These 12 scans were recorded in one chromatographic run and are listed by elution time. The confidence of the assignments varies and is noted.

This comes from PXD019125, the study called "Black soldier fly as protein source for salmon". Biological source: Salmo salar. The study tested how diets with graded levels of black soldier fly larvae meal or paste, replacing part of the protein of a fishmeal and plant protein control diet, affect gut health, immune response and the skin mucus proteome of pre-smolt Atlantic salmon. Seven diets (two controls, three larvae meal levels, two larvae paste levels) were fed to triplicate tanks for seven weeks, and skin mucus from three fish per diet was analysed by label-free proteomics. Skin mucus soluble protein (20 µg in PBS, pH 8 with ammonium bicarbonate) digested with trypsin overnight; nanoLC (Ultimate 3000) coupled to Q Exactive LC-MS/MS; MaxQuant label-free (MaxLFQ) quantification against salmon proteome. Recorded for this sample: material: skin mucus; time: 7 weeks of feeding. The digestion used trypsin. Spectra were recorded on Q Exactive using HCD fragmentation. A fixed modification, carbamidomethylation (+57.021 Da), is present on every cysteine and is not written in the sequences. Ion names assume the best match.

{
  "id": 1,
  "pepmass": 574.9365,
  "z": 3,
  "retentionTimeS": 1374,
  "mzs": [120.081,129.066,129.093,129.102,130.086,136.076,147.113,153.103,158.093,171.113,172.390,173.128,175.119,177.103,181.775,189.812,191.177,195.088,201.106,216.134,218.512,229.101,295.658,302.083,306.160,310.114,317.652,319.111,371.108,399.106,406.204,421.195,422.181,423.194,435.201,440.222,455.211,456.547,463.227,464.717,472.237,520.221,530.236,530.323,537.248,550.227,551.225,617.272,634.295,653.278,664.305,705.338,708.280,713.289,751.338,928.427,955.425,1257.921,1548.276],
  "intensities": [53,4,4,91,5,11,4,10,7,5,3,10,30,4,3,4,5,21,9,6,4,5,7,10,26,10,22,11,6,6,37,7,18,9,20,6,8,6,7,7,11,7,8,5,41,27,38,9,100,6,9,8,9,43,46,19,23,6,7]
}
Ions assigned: 175.12 is y1, 406.20 is y4, 537.25 is y5, 634.30 is y6, 317.65 is y6++, 705.34 is y7, 216.13 is b2, 158.09 is y1-NH3, 520.22 is y5-NH3, 617.27 is y6-NH3, 421.20 is b8-NH3++, 120.08 is F immonium
What it could be:
  KSFSSFSSSAAPMGSSR isolated at M+2, high, 90%
Elemental formula: C72H113N21O26S
Backbone bonds with an ion: 6 of 16
Organism: Salmo salar
Precursor neutral mass: 1721.788 Da (M+2 peak)
Likely interfering peptide: HGDLKTDGFSIESCR/3 at m/z 574.60, with 195.09 is b2, 310.11 is b3, 422.18 is y3, 551.23 is y4, 664.31 is y5, 751.34 is y6, 955.43 is y8

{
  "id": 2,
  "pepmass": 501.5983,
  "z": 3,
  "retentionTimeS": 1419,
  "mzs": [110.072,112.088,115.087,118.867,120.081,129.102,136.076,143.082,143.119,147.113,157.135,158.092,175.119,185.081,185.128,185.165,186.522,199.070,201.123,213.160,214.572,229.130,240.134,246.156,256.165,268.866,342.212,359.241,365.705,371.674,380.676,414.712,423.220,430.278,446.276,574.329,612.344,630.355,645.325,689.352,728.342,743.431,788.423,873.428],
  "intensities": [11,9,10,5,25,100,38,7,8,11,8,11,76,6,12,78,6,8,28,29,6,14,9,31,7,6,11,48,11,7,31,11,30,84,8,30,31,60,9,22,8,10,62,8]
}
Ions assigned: 175.12 is y1, 246.16 is y2, 359.24 is y3, 430.28 is y4, 630.36 is y6, 743.43 is y7, 645.33 is b6, 380.68 is b7++, 873.43 is b8, 158.09 is y1-NH3, 229.13 is y2-NH3, 342.21 is y3-NH3, 612.34 is y6-H2O, 371.67 is b7-H2O++, 115.09 is internal AA-CO, 143.08 is internal AA, 157.14 is internal AL-CO, 185.13 is internal AL, 256.17 is internal AAL, 112.09 is R-NH3 immonium
What it could be:
  N(+0.98)GKKESDLEAALAR, moderate, 75%
Precursor neutral mass: 1501.773 Da

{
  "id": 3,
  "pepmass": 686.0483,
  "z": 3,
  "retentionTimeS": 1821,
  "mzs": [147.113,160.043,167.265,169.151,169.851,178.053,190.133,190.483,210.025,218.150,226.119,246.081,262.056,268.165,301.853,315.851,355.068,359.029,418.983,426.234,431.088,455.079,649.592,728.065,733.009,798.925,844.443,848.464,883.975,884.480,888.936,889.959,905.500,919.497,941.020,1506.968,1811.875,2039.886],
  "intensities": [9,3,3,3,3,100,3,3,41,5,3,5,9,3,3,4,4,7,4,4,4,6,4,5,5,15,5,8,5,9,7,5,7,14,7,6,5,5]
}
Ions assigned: 147.11 is y1, 218.15 is y2, 798.93 is b15++, 848.46 is b16++, 883.98 is b17++, 919.50 is b18++, 268.17 is b3-H2O, 884.48 is b17++ isotope
What it could be:
  LTAQGTRDLDRIAGQVAAAK isolated at M+1, high, 90%
Elemental formula: C86H151N29O29
Backbone bonds with an ion: 5 of 19
Precursor neutral mass: 2055.123 Da (M+1 peak)

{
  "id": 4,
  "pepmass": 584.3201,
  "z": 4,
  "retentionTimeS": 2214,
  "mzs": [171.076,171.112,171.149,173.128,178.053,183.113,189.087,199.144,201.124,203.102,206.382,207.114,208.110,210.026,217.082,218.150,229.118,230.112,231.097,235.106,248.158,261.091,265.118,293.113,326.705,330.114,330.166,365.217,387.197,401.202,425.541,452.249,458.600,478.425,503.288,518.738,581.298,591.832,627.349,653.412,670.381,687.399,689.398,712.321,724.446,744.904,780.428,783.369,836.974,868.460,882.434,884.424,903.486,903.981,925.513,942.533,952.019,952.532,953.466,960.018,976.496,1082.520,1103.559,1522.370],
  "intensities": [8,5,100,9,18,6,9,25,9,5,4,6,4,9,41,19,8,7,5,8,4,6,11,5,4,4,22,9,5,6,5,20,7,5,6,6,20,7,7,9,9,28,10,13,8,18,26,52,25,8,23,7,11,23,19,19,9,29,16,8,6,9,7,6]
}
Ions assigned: 218.15 is y2, 365.22 is y3, 183.11 is y3++, 452.25 is y4, 581.30 is y5, 712.32 is y6, 783.37 is y7, 882.43 is y8, 953.47 is y9, 1082.52 is y10, 903.49 is y17++, 960.02 is y18++, 199.14 is b2, 201.12 is y2-NH3, 952.53 is b9-NH3, 868.46 is b17-NH3++, 976.50 is b19-NH3++, 171.15 is a2, 171.11 is internal AV, 189.09 is internal TD-CO, 207.11 is internal SF-CO, 217.08 is internal TD, 229.12 is internal DL, 235.11 is internal SF, 261.09 is internal ME, 330.17 is internal TDL, 401.20 is internal TDLA, 903.98 is y17++ isotope
What it could be:
  VVTDLALRTPGKEAVAMESFAK isolated at M+1, very high, 99%
Elemental formula: C103H173N27O32S
Backbone bonds with an ion: 12 of 21
Organism: Salmo salar
Precursor neutral mass: 2333.251 Da (M+1 peak)

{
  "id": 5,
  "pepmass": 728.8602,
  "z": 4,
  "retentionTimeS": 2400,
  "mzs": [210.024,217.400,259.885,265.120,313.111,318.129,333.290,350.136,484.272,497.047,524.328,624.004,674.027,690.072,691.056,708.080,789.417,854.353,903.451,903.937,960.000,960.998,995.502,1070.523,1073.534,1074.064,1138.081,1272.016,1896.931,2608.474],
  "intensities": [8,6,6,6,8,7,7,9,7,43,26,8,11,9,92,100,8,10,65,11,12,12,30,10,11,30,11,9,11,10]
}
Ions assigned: 524.33 is y4, 903.45 is y7, 960.00 is y17++, 995.50 is y18++, 1073.53 is y20++, 1138.08 is y21++, 318.13 is b3
What it could be:
  TTDGVYEGVAIGGDRYPGSIYTDHVLR isolated at M+1, high, 90%
Elemental formula: C128H195N35O43
Backbone bonds with an ion: 7 of 26
Precursor neutral mass: 2911.412 Da (M+1 peak)

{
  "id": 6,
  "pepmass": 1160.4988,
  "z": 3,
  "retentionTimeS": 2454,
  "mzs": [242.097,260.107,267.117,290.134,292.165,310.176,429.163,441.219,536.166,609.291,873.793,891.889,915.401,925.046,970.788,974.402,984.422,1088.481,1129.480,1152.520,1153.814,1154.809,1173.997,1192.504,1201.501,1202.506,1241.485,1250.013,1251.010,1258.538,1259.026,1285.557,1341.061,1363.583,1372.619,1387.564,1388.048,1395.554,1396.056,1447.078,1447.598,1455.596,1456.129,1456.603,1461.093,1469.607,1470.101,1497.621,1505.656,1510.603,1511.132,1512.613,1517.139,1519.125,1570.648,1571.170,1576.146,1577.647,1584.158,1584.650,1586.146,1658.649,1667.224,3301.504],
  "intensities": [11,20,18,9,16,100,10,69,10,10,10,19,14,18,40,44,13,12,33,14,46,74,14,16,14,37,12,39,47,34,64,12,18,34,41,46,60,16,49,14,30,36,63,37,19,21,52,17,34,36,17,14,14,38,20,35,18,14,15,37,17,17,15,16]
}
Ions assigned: 310.18 is y2, 441.22 is y3, 1285.56 is y20++, 260.11 is b2, 1363.58 is b12, 1258.54 is b21++, 1395.55 is b23++, 1584.16 is b26++, 292.17 is y2-H2O, 242.10 is b2-H2O, 429.16 is b3-NH3, 1192.50 is b20-NH3++, 1250.01 is b21-NH3++, 1153.81 is precursor-NH3+++, 1396.06 is b23++ isotope, 1584.65 is b26++ isotope
What it could be:
  QMWSSDTAGQRDAYRLCMQDDCNFVMYK isolated at M+3, moderate, 70%
  QMWSSDTAGQRDAYRLCMQ(+0.98)DDCNFVMYK isolated at M+2, very low, 10%
The extra dalton could be deamidation or an isotope peak.
Precursor neutral mass: 3478.475 Da (M+3 peak)

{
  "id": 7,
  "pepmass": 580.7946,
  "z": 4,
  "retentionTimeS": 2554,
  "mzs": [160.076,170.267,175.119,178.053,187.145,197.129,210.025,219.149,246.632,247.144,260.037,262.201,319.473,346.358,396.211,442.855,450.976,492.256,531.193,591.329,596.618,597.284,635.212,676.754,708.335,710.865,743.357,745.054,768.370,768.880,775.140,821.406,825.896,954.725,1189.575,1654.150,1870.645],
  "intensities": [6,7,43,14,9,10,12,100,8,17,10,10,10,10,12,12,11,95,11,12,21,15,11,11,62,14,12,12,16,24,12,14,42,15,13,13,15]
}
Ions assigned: 175.12 is y1, 492.26 is y4, 246.63 is y4++, 708.34 is y6, 821.41 is y7, 710.87 is y12++, 825.90 is y14++, 596.62 is y15+++, 247.14 is b2, 219.15 is a2
What it could be:
  FVLTAHDDGRWSLLSEPYGR isolated at M+1, high, 90%
Elemental formula: C105H155N29O31
Backbone bonds with an ion: 8 of 19
Precursor neutral mass: 2319.149 Da (M+1 peak)

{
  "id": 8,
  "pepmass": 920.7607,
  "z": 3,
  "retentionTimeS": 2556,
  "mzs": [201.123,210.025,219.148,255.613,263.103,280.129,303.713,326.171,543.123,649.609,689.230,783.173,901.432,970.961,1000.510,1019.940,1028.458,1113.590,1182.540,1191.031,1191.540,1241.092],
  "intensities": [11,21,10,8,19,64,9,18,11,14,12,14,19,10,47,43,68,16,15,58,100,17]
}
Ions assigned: 280.13 is y2, 901.43 is b8, 1000.51 is b9, 1113.59 is b10, 970.96 is b17++, 1028.46 is b18++, 1191.03 is b21++, 263.10 is y2-NH3, 326.17 is b3-H2O, 1019.94 is b18-NH3++, 1182.54 is b21-NH3++, 1191.54 is b21++ isotope
What it could be:
  TIETRDGQVINESMNHDDPIDVFN isolated at M+1, high, 90%
Elemental formula: C115H179N33O44S
Backbone bonds with an ion: 7 of 23
Organism: Salmo salar
Precursor neutral mass: 2759.260 Da (M+1 peak)

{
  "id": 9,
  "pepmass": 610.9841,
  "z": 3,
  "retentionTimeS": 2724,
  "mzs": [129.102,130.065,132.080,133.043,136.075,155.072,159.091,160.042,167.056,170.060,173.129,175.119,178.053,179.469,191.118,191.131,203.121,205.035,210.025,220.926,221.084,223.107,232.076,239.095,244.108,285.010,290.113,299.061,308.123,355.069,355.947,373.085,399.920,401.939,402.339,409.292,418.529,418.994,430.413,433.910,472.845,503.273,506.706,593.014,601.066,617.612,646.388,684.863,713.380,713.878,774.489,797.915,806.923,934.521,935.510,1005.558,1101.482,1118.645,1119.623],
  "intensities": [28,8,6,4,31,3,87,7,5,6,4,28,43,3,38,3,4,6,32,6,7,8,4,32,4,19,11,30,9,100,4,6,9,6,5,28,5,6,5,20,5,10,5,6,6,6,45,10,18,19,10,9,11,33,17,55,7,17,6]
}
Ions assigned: 175.12 is y1, 646.39 is y6, 774.49 is y7, 934.52 is y8, 1005.56 is y9, 503.27 is y9++, 1118.65 is y10, 684.86 is y12++, 713.38 is y13++, 797.92 is y14-NH3++, 191.12 is a2, 232.08 is internal AC, 244.11 is internal WG, 290.11 is internal GSY-H2O, 308.12 is internal GSY, 133.04 is C(cam) immonium, 136.08 is Y immonium, 159.09 is W immonium, 713.88 is y13++ isotope
What it could be:
  AFWGSYLACKGTSLLR isolated at M+1, very high, 99%
Elemental formula: C84H128N22O22S
Backbone bonds with an ion: 8 of 15
Organism: Salmo salar
Precursor neutral mass: 1829.930 Da (M+1 peak)

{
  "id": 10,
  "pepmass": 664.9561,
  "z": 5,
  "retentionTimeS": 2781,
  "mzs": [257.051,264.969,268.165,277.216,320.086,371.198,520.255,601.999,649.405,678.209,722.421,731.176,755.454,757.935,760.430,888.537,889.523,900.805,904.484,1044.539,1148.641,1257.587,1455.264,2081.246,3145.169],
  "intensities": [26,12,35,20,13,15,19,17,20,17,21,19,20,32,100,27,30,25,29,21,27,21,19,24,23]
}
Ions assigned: 760.43 is y8, 888.54 is y9, 722.42 is y14++, 757.94 is y15++, 900.81 is y25+++, 268.17 is b3-H2O, 520.26 is internal PDGHL
What it could be:
  AITVFSPDGHLFQVEYAQEAVKKGSTAVGIR isolated at M+2, low, 60%
Precursor neutral mass: 3319.744 Da (M+2 peak)

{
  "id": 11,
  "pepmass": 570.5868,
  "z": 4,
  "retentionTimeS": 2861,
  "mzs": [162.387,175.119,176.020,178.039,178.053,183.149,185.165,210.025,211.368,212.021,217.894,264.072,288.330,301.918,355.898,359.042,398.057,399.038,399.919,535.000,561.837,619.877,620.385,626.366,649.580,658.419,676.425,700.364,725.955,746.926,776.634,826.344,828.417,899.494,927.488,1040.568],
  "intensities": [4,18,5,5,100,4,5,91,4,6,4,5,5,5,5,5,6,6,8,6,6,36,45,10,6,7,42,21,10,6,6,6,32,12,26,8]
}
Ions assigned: 175.12 is y1, 658.42 is y6, 619.88 is y11++, 676.43 is y12++, 725.96 is y13++, 700.36 is b6, 828.42 is b7, 927.49 is b8, 1040.57 is b9, 561.84 is y10-NH3++, 899.49 is a8
What it could be:
  SDLRVEQVIVPLRDGISIIR isolated at M+1, high, 90%
Elemental formula: C100H176N30O30
Backbone bonds with an ion: 6 of 19
Organism: Salmo salar
Precursor neutral mass: 2278.318 Da (M+1 peak)

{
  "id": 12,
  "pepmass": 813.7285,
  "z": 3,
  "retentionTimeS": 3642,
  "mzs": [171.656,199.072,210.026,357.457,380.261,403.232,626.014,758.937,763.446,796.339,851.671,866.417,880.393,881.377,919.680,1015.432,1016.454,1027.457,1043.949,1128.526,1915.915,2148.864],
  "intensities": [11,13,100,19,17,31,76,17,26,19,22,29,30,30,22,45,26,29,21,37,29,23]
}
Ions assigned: 403.23 is y3, 880.39 is y8, 1027.46 is y9, 1015.43 is b8, 1128.53 is b9
What it could be:
  NITHYEEQLVALFGSSMDLRD isolated at M+1, high, 90%
Elemental formula: C106H164N28O36S
Backbone bonds with an ion: 5 of 20
Organism: Salmo salar
Precursor neutral mass: 2438.164 Da (M+1 peak)